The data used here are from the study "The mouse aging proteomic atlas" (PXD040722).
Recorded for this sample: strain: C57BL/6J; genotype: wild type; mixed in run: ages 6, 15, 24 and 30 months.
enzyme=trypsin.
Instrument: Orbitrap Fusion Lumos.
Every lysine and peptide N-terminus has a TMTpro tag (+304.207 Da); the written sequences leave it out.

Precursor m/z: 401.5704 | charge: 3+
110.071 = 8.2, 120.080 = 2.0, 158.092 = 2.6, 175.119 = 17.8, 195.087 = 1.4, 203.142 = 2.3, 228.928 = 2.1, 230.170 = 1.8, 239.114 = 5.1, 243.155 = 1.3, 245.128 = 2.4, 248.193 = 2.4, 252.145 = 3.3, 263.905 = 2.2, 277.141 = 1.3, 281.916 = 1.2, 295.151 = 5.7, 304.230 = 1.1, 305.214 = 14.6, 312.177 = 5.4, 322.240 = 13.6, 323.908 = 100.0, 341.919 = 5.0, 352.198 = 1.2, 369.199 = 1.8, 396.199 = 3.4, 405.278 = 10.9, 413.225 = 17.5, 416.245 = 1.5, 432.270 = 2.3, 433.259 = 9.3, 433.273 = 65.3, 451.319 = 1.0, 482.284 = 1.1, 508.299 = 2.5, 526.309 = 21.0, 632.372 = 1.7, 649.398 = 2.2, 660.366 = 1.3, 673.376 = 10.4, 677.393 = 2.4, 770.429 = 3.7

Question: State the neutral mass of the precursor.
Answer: 1201.689 Da, obtained as 3 × (m/z − 1.00728).

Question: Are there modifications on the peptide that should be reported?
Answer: The answer is no.

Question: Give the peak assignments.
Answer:
433.273  b1
526.309  y4
175.119  y1
413.225  y3
305.214  cleaved tag
405.278  a1
673.376  y5
110.071  immonium H
295.151  y2-NH3
312.177  y2
239.114  int TH
770.429  y6
396.199  y3-NH3
158.092  y1-NH3
508.299  y4-H2O
677.393  b3
245.128  int PF
649.398  a3
120.080  immonium F
660.366  b3-NH3
352.198  int LTH

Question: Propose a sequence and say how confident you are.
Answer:
#1 QPFLTHR, almost certain

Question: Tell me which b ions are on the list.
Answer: b1 and b3.

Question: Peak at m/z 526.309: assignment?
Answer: Peak m/z 526.309 -> y4: the last 4 residues (LTHR), charge 1+.

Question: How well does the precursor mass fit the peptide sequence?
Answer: Theoretical m/z = 401.5704, thus error = +0.1 ppm.